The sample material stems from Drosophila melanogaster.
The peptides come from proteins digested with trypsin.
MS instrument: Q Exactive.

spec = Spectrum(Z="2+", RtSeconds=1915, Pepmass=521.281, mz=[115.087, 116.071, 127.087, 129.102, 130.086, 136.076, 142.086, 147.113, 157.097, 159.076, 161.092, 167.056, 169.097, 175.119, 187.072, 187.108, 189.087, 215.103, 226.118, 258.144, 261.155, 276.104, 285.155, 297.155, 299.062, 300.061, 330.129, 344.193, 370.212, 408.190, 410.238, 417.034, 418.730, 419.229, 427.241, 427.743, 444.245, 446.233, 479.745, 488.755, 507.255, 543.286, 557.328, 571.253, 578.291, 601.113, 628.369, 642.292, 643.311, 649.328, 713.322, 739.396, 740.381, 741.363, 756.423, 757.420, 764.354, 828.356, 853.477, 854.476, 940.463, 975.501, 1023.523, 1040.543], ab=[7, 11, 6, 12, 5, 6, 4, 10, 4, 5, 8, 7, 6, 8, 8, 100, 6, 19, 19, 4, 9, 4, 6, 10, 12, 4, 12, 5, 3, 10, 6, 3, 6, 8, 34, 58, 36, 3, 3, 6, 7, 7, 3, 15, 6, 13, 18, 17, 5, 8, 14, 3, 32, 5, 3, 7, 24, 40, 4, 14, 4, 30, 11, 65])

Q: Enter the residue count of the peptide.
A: Its length is 10 residues.

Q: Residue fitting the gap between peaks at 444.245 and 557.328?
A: Here the gap is 113.083, a match for leucine or isoleucine (L/I) with its residue mass of 113.084.

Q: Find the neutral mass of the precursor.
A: Neutral mass: 1040.547 Da; formula: (m/z − 1.00728) × 2.

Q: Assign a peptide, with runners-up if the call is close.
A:
#1 STPQAIPAEK 99%

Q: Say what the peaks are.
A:
ion	m/z
y(4)	444.245
y(8)^2+	427.241
y(6)	628.369
y(1)-H2O	129.102
y(1)	147.113
a(2)	161.092
b(2)	189.087
y(8)-NH3^2+	418.730
y(1)-NH3	130.086
y(8)	853.477
a(3)	258.144
y(7)	756.423
y(5)	557.328
y(7)-NH3	739.396
Further peaks fit a co-eluting peptide: DVDAAYM(ox)NK, charge 2, m/z 521.73; its peaks: b(2) 215.103, y(2) 261.155, b(3) 330.129, y(3) 408.190, y(4) 571.253, y(5) 642.292, y(7) 828.356